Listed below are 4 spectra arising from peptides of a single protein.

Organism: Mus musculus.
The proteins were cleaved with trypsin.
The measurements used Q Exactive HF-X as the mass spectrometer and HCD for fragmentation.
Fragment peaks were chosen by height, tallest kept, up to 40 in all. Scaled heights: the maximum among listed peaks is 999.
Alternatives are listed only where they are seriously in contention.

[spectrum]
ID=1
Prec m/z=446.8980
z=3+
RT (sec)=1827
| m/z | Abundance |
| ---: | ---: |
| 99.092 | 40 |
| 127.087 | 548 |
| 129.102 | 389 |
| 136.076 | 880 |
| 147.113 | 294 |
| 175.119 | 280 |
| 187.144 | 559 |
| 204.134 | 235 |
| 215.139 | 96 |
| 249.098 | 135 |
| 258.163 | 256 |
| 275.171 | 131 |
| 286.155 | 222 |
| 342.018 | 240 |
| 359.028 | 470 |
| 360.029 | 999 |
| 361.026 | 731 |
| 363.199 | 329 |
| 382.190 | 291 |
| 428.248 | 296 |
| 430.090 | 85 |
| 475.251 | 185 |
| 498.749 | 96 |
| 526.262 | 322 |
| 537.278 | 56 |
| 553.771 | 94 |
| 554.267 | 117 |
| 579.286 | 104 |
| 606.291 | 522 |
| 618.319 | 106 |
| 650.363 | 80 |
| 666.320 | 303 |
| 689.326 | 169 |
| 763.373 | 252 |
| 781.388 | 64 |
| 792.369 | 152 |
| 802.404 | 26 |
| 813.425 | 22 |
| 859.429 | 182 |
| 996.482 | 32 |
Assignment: TLQHGLYYTSR
ID confidence: 0.99
Peak annotations: y(1) = 175.119, y(3) = 363.199, y(4) = 526.262, y(5) = 689.326, y(6) = 802.404, y(7) = 859.429, y(8) = 996.482, y(8)++ = 498.749, b(2) = 215.139, b(5) = 537.278, b(6) = 650.363, b(7) = 813.425, y(9)-H2O++ = 553.771, y(9)-NH3++ = 554.267, a(2) = 187.144, immonium Y = 136.076

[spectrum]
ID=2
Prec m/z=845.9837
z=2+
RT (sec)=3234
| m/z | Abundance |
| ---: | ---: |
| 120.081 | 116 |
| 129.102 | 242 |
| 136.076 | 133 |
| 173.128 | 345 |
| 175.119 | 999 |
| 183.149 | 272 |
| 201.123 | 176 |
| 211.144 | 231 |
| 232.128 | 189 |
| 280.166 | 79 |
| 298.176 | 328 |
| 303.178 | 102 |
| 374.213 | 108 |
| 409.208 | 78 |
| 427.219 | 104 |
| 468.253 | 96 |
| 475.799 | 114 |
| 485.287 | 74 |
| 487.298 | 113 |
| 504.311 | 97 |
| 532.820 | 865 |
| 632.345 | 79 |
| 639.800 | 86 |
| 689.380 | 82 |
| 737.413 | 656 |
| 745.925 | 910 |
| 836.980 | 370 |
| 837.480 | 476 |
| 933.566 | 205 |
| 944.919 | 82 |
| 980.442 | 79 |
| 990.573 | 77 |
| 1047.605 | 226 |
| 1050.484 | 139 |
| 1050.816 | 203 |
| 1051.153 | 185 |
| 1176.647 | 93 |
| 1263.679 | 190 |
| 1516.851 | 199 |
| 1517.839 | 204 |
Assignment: SLPLSEGGPPLRIAQR
ID confidence: 0.99
Peak annotations: y(1) = 175.119, y(2) = 303.178, y(3) = 374.213, y(4) = 487.298, y(8)++ = 475.799, y(9)++ = 504.311, y(10)++ = 532.820, y(14)++ = 745.925, b(2) = 201.123, b(3) = 298.176, b(15) = 1516.851, y(8)-NH3 = 933.566, y(10)-NH3 = 1047.605, y(11)-NH3 = 1176.647, y(12)-NH3 = 1263.679, y(12)-NH3++ = 632.345, y(14)-NH3++ = 737.413, b(3)-H2O = 280.166, a(2) = 173.128, precursor-H2O++ = 836.980, internal-LP-CO = 183.149, internal-LP = 211.144, internal-PLSE = 427.219, precursor-H2O++ M+1 = 837.480

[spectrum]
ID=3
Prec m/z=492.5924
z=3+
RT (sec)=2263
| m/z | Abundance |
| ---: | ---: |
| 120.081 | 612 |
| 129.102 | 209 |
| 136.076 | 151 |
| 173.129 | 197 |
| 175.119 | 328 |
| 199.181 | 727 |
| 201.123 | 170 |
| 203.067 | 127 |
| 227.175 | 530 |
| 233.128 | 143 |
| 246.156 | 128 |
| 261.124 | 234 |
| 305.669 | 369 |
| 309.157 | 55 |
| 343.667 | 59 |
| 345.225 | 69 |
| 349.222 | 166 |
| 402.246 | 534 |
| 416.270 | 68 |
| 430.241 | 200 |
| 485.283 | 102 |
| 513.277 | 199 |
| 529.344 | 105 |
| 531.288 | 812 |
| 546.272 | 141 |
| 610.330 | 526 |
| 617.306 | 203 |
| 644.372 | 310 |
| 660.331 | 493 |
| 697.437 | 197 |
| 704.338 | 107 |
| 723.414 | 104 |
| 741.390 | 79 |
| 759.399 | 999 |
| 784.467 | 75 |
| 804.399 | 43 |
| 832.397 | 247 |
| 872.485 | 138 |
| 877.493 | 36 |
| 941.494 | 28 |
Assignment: M[+15.9949]RLEASQLEGVAR
ID confidence: 0.99
Peak annotations: y(1) = 175.119, y(2) = 246.156, y(3) = 345.225, y(4) = 402.246, y(5) = 531.288, y(6) = 644.372, b(4) = 546.272, b(5) = 617.306, b(5)++ = 309.157, b(6) = 704.338, b(7) = 832.397, y(5)-H2O = 513.277, b(6)-H2O++ = 343.667, a(7) = 804.399
Likely also present: ILVETPSAR, 2+, precursor 493.29. Ions: b(2) = 227.175, y(4) = 430.241, y(6) = 660.331, y(7) = 759.399, y(8) = 872.485

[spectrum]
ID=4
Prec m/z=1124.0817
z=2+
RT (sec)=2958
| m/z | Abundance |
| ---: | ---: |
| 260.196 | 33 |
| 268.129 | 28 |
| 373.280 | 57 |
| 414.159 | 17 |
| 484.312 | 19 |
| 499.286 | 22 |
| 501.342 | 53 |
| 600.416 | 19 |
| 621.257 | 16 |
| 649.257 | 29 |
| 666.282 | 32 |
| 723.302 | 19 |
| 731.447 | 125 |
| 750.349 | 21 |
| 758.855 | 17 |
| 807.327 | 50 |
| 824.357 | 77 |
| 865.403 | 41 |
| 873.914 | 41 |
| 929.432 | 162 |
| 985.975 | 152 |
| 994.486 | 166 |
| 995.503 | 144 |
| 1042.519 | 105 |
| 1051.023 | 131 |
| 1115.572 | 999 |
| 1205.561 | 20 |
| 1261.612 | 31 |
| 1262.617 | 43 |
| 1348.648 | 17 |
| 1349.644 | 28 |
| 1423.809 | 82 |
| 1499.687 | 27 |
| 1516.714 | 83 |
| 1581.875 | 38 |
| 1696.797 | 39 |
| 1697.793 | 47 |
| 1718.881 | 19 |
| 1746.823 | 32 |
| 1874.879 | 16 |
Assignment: QESSPHGTPQRPVDMVQLLK
ID confidence: 0.99
Peak annotations: y(2) = 260.196, y(3) = 373.280, y(4) = 501.342, y(6) = 731.447, y(12) = 1423.809, y(14) = 1581.875, b(6) = 666.282, b(7) = 723.302, b(8) = 824.357, b(11) = 1205.561, b(14) = 1516.714, b(14)++ = 758.855, b(16) = 1746.823, b(16)++ = 873.914, b(17) = 1874.879, b(18)++ = 994.486, b(19)++ = 1051.023, y(4)-NH3 = 484.312, b(4)-H2O = 414.159, b(6)-NH3 = 649.257, b(8)-NH3 = 807.327, b(14)-NH3 = 1499.687, b(14)-NH3++ = 750.349, b(16)-NH3++ = 865.403, b(17)-NH3++ = 929.432, b(18)-NH3++ = 985.975, b(19)-NH3++ = 1042.519, precursor-NH3++ = 1115.572

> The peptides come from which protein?
Msx2-interacting protein (Spen, Q62504).